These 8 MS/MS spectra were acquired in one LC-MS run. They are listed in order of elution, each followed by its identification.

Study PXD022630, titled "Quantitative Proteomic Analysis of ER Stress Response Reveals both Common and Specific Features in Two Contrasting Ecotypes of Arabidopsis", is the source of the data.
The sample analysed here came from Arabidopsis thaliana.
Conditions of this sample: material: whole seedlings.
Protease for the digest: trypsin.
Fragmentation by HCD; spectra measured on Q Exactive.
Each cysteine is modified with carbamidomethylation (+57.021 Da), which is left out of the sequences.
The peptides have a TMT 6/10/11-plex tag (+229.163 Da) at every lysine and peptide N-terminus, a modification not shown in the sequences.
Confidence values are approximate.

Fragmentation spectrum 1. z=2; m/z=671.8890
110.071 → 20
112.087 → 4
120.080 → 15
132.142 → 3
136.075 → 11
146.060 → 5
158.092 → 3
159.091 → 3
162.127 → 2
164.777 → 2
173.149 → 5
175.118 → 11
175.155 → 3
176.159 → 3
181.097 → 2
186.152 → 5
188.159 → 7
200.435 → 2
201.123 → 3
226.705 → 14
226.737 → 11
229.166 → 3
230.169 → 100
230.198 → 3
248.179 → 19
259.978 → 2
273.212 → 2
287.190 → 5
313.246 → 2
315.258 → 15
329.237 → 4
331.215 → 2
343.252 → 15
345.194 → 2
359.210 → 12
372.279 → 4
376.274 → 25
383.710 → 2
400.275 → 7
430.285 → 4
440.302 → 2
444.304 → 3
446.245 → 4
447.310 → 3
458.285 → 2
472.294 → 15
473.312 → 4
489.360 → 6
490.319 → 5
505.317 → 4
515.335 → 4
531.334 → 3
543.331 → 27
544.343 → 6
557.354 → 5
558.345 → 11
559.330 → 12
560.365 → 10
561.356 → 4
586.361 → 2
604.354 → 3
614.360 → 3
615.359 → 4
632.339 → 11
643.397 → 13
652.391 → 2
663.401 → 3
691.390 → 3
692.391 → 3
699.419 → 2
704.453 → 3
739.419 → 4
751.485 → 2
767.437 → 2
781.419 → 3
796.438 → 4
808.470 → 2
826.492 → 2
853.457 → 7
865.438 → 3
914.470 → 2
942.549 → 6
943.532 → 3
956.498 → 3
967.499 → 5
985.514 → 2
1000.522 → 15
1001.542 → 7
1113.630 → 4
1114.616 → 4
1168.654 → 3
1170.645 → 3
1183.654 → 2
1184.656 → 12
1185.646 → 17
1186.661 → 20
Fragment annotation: Imm-F = 120.080; cleaved tag = 230.169; a1 = 315.258; b1 = 343.252; y1 = 376.274; b2 = 490.319; y2 = 505.317; b4-H2O = 586.361; b4 = 604.354; y3 = 652.391; a5 = 663.401; b5 = 691.390; y4 = 739.419; y5 = 796.438; y6 = 853.457; b7 = 967.499; y7 = 1000.522; y7 M+1 = 1001.542
Match: IFGGSFEK, 0.99
Chemical formula: C58[13C]8H101N11[15N]2O16

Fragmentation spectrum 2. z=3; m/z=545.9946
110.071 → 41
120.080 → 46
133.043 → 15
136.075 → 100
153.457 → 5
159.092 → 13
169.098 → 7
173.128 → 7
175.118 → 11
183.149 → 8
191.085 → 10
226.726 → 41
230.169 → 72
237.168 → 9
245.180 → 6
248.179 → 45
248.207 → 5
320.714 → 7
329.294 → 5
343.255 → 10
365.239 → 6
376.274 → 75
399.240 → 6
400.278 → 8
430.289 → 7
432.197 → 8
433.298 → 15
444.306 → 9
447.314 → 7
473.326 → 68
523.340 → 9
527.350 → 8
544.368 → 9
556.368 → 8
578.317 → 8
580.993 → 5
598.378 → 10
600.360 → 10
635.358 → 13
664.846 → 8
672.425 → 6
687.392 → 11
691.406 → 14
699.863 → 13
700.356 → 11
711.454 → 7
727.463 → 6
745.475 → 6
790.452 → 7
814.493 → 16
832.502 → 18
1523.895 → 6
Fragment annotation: cleaved tag = 230.169; y2++ = 237.168; y1 = 376.274; b2 = 444.306; y2 = 473.326; b3-H2O = 527.350; y3 = 544.368; y4 = 691.406; b5-H2O = 727.463; b5 = 745.475; b6-H2O = 814.493; b6 = 832.502
Match: TITLSSLM[Oxidation]APK, 0.98
Chemical formula: C67[13C]8H132N14[15N]2O21S

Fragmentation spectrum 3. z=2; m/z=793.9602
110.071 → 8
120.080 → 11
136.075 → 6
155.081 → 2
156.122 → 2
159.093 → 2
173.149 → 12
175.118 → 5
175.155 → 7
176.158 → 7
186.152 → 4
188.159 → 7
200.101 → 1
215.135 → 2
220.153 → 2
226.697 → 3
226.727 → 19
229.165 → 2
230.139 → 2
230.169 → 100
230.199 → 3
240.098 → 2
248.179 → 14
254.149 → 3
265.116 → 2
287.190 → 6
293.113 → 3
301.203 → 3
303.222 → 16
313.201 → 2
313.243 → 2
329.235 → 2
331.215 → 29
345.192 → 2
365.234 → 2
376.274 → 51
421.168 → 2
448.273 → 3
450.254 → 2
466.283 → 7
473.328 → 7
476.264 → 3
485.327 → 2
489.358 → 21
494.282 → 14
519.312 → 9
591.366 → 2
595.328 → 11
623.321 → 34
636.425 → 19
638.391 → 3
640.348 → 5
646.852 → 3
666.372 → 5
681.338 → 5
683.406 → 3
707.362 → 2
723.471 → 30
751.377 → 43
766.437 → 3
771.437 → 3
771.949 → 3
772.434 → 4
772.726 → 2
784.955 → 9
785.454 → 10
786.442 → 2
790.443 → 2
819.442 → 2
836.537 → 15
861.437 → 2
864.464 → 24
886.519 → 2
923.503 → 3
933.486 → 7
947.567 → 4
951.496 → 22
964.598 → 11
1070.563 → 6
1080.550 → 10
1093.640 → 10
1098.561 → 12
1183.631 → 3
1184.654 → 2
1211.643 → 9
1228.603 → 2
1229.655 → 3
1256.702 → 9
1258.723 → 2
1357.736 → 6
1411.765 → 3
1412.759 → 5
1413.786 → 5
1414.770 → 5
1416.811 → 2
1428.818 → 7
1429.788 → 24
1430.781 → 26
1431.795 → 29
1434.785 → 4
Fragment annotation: Imm-F = 120.080; Imm-Y = 136.075; cleaved tag = 230.169; internal-YE-CO = 265.116; internal-YE = 293.113; a1 = 303.222; b1 = 331.215; y1 = 376.274; internal-YEQ = 421.168; a2 = 466.283; b2-H2O = 476.264; y2 = 489.358; b2 = 494.282; a3 = 595.328; b3 = 623.321; y3 = 636.425; b4 = 751.377; precursor-H2O++ = 784.955; precursor-NH3++ = 785.454; y5 = 836.537; b5 = 864.464; a6 = 923.503; b6-H2O = 933.486; y6-NH3 = 947.567; b6 = 951.496; y6 = 964.598; a7 = 1070.563; b7-H2O = 1080.550; y7 = 1093.640; b7 = 1098.561; b8 = 1211.643; y8 = 1256.702
Match: TYEQLSFLK, 0.99
Chemical formula: C69[13C]8H121N13[15N]2O20

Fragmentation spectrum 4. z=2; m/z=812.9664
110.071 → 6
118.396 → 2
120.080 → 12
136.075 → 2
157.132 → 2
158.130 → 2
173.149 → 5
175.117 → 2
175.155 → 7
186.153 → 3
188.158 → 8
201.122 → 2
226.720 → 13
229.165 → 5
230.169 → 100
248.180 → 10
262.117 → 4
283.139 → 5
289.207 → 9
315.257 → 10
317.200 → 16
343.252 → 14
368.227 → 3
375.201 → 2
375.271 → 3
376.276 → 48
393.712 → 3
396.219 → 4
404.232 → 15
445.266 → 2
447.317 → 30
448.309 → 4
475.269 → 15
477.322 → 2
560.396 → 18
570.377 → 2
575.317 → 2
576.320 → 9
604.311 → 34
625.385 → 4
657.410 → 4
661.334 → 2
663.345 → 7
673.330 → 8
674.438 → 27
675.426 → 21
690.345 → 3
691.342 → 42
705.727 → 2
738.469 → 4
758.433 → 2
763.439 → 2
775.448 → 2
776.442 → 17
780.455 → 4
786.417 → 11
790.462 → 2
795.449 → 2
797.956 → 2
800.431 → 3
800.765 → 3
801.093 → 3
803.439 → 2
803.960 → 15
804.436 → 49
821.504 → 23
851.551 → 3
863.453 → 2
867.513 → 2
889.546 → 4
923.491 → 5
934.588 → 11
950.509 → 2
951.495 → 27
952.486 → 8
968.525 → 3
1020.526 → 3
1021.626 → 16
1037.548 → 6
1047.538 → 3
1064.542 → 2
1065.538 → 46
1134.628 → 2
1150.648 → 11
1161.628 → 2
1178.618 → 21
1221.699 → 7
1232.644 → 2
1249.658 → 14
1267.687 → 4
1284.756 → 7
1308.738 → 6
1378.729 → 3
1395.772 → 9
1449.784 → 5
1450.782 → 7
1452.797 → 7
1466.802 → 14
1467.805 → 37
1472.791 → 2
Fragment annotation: Imm-F = 120.080; internal-SL = 201.122; cleaved tag = 230.169; internal-FN = 262.117; a1 = 289.207; b1 = 317.200; internal-LFN = 375.201; y1 = 376.276; b2 = 404.232; y2 = 447.317; b3 = 475.269; y3 = 560.396; a4 = 576.320; b4 = 604.311; y4-NH3 = 657.410; a5 = 663.345; b5-H2O = 673.330; y4 = 674.438; b5 = 691.342; a6 = 776.442; b6-H2O = 786.417; precursor-H2O++ = 803.960; b6 = 804.436; y5 = 821.504; a7 = 923.491; y6 = 934.588; b7 = 951.495; b7 M+1 = 952.486; y7 = 1021.626; a8 = 1037.548; b8-H2O = 1047.538; b8 = 1065.538; y8 = 1150.648; b9 = 1178.618; y9 = 1221.699; b10-NH3 = 1232.644; b10 = 1249.658; y10 = 1308.738
Match: SSAESLFNLAK, 0.99
Chemical formula: C67[13C]8H123N15[15N]2O22

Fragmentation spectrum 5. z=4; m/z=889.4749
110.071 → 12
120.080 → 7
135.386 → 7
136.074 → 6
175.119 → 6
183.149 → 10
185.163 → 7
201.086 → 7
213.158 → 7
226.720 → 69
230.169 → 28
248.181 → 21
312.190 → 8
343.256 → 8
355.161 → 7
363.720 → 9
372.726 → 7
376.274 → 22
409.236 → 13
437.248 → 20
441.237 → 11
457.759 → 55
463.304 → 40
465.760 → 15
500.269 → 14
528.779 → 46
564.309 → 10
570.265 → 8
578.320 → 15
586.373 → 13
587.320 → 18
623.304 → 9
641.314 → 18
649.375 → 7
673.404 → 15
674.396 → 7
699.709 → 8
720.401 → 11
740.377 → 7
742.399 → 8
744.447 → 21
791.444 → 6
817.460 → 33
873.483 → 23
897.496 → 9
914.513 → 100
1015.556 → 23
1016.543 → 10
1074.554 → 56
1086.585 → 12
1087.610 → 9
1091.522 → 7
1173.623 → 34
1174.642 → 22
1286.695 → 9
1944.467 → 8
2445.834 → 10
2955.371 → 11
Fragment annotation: internal-VI-CO = 185.163; internal-AE = 201.086; internal-VI = 213.158; cleaved tag = 230.169; internal-PIT = 312.190; b1 = 343.256; internal-PAAD = 355.161; y1 = 376.274; y6++ = 409.236; internal-PITE = 441.237; y7++ = 457.759; y2 = 463.304; internal-PITEE = 570.265; y3 = 578.320; b4 = 586.373; internal-PITEEA = 641.314; y4 = 649.375; b5 = 673.404; b5 M+1 = 674.396; y5 = 720.401; b6 = 744.447; y6 = 817.460; b7 = 873.483; y7-NH3 = 897.496; y7 = 914.513; y8 = 1015.556; y8 M+1 = 1016.543; b10 = 1074.554; y9 = 1086.585; b11 = 1173.623; b11 M+1 = 1174.642; b12 = 1286.695
Match: ISGVSAEGSGVIVEGSAPITEEAVATPPAADSK, 0.99
Chemical formula: C148[13C]8H258N36[15N]2O55

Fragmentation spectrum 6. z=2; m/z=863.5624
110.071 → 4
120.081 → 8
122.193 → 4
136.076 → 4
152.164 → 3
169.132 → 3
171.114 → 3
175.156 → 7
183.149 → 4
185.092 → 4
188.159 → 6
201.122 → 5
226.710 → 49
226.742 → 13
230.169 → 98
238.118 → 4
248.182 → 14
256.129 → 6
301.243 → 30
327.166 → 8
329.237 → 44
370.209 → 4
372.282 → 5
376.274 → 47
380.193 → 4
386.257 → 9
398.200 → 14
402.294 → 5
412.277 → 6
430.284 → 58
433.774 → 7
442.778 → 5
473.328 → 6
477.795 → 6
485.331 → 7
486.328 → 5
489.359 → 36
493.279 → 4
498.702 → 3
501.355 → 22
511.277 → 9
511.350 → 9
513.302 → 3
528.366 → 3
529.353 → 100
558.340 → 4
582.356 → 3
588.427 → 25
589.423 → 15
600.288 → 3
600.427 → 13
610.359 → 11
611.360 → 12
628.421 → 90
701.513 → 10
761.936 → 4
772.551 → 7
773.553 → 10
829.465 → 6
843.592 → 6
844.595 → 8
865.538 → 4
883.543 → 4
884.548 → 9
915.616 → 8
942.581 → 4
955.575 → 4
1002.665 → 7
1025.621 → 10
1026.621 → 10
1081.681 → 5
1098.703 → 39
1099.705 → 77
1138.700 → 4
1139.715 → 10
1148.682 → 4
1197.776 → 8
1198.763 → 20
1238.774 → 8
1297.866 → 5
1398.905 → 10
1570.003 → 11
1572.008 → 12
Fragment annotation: internal-PS = 185.092; internal-TV = 201.122; cleaved tag = 230.169; internal-PSA-H2O = 238.118; internal-PSA = 256.129; a1 = 301.243; internal-PSAA = 327.166; b1 = 329.237; y1 = 376.274; internal-PSAAA = 398.200; a2 = 402.294; b2-H2O = 412.277; b2 = 430.284; y2 = 489.359; a3 = 501.355; b3 = 529.353; y3 = 588.427; y3 M+1 = 589.423; a4 = 600.427; b4 = 628.421; y4 = 701.513; y5 = 772.551; y6 = 843.592; b7-H2O = 865.538; b7 = 883.543; b9 = 1025.621; b9 M+1 = 1026.621; y9-NH3 = 1081.681; y9 = 1098.703; b10 = 1138.700; y10 = 1197.776
Match: VTVVPSAAALVIK, 0.99
Chemical formula: C75[13C]8H146N16[15N]2O20

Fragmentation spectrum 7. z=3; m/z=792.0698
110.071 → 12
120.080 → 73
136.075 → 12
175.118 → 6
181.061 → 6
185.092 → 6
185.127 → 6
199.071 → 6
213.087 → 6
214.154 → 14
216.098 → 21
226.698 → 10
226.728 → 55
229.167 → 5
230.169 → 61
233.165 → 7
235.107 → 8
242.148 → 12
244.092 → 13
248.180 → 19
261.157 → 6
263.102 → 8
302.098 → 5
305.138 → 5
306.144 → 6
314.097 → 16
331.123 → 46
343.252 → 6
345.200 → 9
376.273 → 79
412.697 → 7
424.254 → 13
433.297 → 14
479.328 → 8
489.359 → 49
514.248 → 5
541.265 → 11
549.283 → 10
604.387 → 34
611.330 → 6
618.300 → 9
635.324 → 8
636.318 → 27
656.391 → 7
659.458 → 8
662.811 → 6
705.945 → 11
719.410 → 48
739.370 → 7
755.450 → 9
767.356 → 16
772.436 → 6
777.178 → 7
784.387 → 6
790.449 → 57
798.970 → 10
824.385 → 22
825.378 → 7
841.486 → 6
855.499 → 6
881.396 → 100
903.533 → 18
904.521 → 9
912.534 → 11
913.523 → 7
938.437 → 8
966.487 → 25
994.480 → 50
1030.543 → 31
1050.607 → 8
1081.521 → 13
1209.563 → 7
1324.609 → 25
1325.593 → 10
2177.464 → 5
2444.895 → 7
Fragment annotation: Imm-F = 120.080; internal-LA = 185.127; internal-SQ = 216.098; cleaved tag = 230.169; internal-FL-CO = 233.165; internal-FS = 235.107; internal-QD = 244.092; internal-FL = 261.157; internal-DF = 263.102; internal-ADD = 302.098; internal-SQD = 331.123; b1 = 345.200; y1 = 376.273; y2 = 489.359; b3 = 549.283; y3 = 604.387; b4-H2O = 618.300; b4 = 636.318; y4 = 719.410; a5 = 739.370; b5 = 767.356; y5-H2O = 772.436; y5 = 790.449; b6 = 824.385; b6 M+1 = 825.378; b7 = 881.396; y6 = 903.533; y6 M+1 = 904.521; a8 = 966.487; b8 = 994.480; y7 = 1050.607; b9 = 1081.521; b10 = 1209.563; b11 = 1324.609; b11 M+1 = 1325.593
Match: DGFSMGGISQDFLADDIK, 0.99
Chemical formula: C99[13C]8H166N22[15N]2O34S

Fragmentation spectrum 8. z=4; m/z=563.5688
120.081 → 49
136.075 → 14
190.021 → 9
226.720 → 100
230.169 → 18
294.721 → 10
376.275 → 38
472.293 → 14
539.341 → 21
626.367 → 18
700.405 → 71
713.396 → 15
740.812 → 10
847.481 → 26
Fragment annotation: Imm-F = 120.081; Imm-Y = 136.075; cleaved tag = 230.169; y1 = 376.275; b2 = 472.293; y2 = 539.341; y3 = 626.367; b4 = 700.405; y4 = 713.396; b5 = 847.481
Match: LEIDFPPLPSSISSYK, 0.90
Chemical formula: C100[13C]8H169N19[15N]2O30